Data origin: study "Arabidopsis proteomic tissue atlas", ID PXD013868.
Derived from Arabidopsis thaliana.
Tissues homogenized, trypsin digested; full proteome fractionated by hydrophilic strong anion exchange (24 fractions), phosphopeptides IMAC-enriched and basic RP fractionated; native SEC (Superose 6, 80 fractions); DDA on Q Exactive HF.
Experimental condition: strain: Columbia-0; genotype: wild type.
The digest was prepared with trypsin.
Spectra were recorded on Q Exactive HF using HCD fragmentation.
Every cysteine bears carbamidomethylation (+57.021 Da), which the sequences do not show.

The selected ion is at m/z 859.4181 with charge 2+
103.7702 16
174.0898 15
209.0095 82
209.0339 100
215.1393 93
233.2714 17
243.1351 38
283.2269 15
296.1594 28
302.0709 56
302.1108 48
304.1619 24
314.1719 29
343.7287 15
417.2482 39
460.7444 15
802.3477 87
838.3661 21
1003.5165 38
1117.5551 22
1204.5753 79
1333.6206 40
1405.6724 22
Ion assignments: y2 +ER at 304.16, y3 +L at 417.25, y8 at 1003.52, y9 +N at 1117.56, y10 +S at 1204.58, y11 +E at 1333.62, b2 +EI at 243.14, b3 +A at 314.17, b8 at 802.35, b3-H2O at 296.16, a2 at 215.14
Candidate: EIAAESNSQEEILER
Probability correct: 0.99
Could also be: none close
Precursor error: +2.9 ppm
Matched intensity: 55%
Bond coverage: 9 of 14
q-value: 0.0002
Precursor neutral mass: 1716.822 Da